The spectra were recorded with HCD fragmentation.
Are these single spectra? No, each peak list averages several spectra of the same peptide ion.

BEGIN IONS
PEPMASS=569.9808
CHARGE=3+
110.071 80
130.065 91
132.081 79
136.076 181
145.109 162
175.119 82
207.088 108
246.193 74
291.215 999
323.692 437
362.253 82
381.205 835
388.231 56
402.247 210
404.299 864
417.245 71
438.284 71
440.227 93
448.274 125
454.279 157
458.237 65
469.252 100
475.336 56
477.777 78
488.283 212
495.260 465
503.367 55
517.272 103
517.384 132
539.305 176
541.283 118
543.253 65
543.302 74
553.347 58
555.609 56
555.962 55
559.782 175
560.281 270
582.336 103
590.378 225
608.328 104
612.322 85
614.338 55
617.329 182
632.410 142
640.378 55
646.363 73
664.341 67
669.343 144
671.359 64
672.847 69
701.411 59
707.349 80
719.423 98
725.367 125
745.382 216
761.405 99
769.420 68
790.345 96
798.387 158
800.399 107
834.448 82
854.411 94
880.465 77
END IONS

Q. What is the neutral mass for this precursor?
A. The value is 1706.921 Da, the product of (m/z − 1.00728) and 3.

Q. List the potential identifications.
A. (+144.10)-K(+144.10)NDDIDEWIK(+144.10)
Probability: 0.99

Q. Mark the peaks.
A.
291.22 → y_1
404.30 → y_2
590.38 → y_3
719.42 → y_4
834.45 → y_5
323.69 → b_3^2
761.41 → b_4
381.21 → b_4^2
495.26 → b_6^2
559.78 → b_7^2
701.41 → y_4-H2O
145.11 → whole tag